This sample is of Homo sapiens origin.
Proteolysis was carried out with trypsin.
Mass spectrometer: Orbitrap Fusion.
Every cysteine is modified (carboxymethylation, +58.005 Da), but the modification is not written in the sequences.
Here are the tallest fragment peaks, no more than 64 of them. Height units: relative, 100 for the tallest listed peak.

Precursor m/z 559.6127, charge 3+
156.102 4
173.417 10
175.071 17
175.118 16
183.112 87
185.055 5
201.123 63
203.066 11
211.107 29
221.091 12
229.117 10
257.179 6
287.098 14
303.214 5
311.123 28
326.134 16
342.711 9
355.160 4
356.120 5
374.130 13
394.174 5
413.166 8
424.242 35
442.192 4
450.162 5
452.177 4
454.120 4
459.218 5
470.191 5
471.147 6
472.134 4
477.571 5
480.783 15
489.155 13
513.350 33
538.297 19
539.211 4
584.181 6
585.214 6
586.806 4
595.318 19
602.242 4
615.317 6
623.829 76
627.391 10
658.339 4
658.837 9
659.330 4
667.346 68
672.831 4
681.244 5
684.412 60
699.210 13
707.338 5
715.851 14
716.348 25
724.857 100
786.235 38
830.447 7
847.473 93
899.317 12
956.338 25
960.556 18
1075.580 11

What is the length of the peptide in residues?
Number of residues: 15.

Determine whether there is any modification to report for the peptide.
No, nothing to report.

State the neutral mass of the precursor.
With 1.00728 as the proton mass, (m/z − 1.00728) × 3 = 1675.816 Da.

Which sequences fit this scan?
EVDSGNDIYGNPIKR [0.99]

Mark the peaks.
724.857 y(13) 2+ | 847.473 y(7) | 623.829 y(11) 2+ | 667.346 y(12) 2+ | 201.123 a(2) | 684.412 y(6) | 424.242 y(7) 2+ | 513.350 y(4) | 211.107 b(2)-H2O | 716.348 y(13)-NH3 2+ | 595.318 y(10) 2+ | 538.297 y(9) 2+ | 960.556 y(8) | 175.071 int(DS-CO) | 175.118 y(1) | 326.134 b(3)-H2O | 480.783 y(8) 2+ | 715.851 y(13)-H2O 2+ | 287.098 int(GND) | 374.130 int(DSGN) | 221.091 int(YG) | 1075.580 y(9) | 203.066 int(DS) | 229.117 b(2) | 627.391 y(5) | 658.837 y(12)-NH3 2+ | 342.711 y(6) 2+ | 413.166 b(4)-H2O | 830.447 y(7)-NH3 | 257.179 y(4) 2+ | 585.214 b(6)-NH3 | 615.317 y(11)-NH3 2+ | 185.055 int(DS-H2O) | 470.191 b(5)-H2O | 303.214 y(2) | 658.339 y(12)-H2O 2+ | 602.242 b(6) | 586.806 y(10)-NH3 2+

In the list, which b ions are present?
b2 and b6.